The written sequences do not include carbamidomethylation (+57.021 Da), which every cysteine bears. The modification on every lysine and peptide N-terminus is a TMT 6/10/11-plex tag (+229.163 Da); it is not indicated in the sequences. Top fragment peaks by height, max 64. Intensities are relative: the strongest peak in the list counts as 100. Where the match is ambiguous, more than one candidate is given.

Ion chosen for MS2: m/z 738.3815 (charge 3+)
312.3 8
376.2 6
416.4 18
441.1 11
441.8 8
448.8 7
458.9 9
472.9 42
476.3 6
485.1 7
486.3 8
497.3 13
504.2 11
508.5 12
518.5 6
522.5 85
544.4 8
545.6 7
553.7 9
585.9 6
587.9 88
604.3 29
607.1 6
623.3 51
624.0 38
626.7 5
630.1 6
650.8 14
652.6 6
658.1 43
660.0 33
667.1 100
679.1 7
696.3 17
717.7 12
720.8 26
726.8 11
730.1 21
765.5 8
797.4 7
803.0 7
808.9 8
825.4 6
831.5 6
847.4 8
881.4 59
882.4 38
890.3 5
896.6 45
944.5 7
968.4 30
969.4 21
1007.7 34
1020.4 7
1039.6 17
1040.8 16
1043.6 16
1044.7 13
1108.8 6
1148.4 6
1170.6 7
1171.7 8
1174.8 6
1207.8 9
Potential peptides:
  HTFTDLVMASPADYFLR 99%
Monoisotopic mass: 2212.1190 Da
Explained intensity: 56%
Bonds covered: 6 of 16
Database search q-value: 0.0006
From protein: Uncharacterized protein (PAPYR_13322, A0ABQ8U0H6)
Taxon: Paratrimastix pyriformis
Order not fixed by the main ion series: H1-D5, P11-R17
Annotation: b10^2 = 667.1, b8^2 = 587.9, b7^2 = 522.5, y7 = 881.4, b9^2 = 623.3, b10-H2O^2 = 658.1, b6^2 = 472.9, y7 isotope = 882.4, y8 = 968.4, y8 isotope = 969.4, b5^2 = 416.4, y5-NH3 = 696.3, y9 = 1039.6, b7 = 1043.6, b7 isotope = 1044.7, y10 = 1170.6, b6 = 944.5, y10^2 = 585.9, b5 = 831.5, b8 = 1174.8

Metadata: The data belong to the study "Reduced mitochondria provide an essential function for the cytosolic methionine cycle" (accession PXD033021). The sample was taken from Paratrimastix pyriformis. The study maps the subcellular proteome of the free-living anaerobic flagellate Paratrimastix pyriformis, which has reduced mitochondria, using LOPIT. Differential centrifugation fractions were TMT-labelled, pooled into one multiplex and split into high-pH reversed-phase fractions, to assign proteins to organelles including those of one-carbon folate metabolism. Proteolysis: trypsin. Precursors were fragmented using CID; instrument: Orbitrap Fusion. Fragments were measured at unit resolution, so match them within 0.5 m/z.